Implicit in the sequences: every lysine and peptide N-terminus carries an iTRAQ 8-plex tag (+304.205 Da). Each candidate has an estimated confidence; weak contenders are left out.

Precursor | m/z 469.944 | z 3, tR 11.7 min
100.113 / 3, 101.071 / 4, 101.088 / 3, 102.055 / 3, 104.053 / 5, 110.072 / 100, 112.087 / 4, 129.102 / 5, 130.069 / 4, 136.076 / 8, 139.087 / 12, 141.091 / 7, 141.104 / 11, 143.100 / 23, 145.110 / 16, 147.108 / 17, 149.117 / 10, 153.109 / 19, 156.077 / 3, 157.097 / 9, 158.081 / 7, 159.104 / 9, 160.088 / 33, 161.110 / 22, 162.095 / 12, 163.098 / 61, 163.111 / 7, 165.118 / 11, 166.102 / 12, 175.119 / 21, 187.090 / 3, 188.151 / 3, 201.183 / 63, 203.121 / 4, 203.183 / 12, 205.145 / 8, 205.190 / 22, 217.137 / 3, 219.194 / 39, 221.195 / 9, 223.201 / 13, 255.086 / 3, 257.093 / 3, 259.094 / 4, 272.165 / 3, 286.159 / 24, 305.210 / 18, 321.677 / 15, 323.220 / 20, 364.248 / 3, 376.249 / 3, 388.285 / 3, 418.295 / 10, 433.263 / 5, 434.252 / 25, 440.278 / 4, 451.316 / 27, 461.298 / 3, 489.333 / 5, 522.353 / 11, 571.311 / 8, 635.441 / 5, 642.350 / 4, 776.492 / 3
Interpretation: EHAMLAK
Certainty: high, 99%
Chemical formula: C48[13C]14H106N16[15N]2O16S | Calculated mass: 1406.8165 Da | Bonds covered: 6 of 6 | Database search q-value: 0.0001
Matched peaks: immonium E (102.055), immonium M (104.053), immonium H (110.072), b2²⁺ (286.159), whole tag (305.210), b3²⁺ (321.677), b1 (434.252), y1 (451.316), y2 (522.353), b2 (571.311), y3 (635.441), b3 (642.350)

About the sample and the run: organism=Acanthochromis polyacanthus. Experimental condition: material: whole brain; time: juvenile, 5 weeks old; extract: protein, tryptic peptides, SCX fractionated; mixed channels: control and elevated CO2 (short-term, long-term, inter-generational) for sensitive and tolerant parental phenotypes. Proteins were subjected to digestion with trypsin. What were the spectra measured on? Q Exactive HF.